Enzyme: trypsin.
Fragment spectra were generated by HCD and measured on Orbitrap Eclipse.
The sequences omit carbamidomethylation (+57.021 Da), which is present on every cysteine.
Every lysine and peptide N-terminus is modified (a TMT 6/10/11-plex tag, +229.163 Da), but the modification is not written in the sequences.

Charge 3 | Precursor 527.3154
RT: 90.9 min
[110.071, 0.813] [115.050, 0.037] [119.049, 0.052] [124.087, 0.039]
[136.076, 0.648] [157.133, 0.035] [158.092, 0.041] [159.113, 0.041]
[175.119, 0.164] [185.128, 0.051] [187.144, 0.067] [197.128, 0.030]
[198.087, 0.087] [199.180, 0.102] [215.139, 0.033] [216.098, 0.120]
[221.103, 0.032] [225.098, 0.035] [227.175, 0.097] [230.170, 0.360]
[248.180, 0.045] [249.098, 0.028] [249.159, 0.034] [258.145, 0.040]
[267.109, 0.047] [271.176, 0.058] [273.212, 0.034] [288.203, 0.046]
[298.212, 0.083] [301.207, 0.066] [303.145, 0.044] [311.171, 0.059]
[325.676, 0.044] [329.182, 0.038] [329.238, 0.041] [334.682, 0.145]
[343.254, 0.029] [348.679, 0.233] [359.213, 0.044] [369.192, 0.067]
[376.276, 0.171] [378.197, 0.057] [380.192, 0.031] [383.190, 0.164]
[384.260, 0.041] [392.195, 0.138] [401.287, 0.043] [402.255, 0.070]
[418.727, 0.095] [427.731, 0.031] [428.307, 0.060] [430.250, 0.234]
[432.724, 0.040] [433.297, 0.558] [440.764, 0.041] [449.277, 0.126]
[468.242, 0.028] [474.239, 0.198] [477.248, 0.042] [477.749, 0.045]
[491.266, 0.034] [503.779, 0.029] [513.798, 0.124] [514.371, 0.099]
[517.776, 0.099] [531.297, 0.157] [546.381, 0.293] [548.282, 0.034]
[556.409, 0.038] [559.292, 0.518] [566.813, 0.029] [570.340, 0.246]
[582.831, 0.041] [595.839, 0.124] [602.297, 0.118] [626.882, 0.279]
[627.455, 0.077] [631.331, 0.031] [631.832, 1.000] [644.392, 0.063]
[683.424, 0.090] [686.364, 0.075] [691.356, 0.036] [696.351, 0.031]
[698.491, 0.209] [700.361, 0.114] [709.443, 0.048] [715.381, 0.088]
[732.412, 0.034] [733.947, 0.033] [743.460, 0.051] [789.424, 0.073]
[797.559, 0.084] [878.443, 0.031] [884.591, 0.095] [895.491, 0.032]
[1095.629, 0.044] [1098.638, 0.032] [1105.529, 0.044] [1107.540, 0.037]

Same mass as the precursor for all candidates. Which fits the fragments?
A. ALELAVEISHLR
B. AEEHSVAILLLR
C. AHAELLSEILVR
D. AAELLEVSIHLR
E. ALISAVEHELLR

B, peptide AEEHSVAILLLR. The number of matched b and y ions is 3 for A, 15 for B, 2 for C, 3 for D and 5 for E.

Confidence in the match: firm
Annotated peaks: 110.071 -> imm. H, 158.092 -> y1-NH3+, 175.119 -> y1+, 230.170 -> tag ion, 258.145 -> internal SVA, 271.176 -> y2-NH3+, 273.212 -> a1+, 288.203 -> y2+, 298.212 -> internal AIL, 301.207 -> b1+, 348.679 -> b4++, 383.190 -> b5-H2O++, 384.260 -> y3-NH3+, 392.195 -> b5++, 401.287 -> y3+, 402.255 -> a2+, 430.250 -> b2+, 432.724 -> b6-H2O++, 468.242 -> b7-H2O++, 477.248 -> b7++, 477.749 -> b7++ isotope, 514.371 -> y4+, 531.297 -> a3+, 559.292 -> b3+, 627.455 -> y5+, 696.351 -> b4+, 698.491 -> y6+, 797.559 -> y7+, 884.591 -> y8+
Further peaks fit a co-eluting peptide: EDQIYRIDHYLGK (4+, m/z 527.79): 376.276 -> y1+, 433.297 -> y2+, 474.239 -> b2+, 546.381 -> y3+, 602.297 -> b3+, 709.443 -> y4+, 715.381 -> b4+, 878.443 -> b5+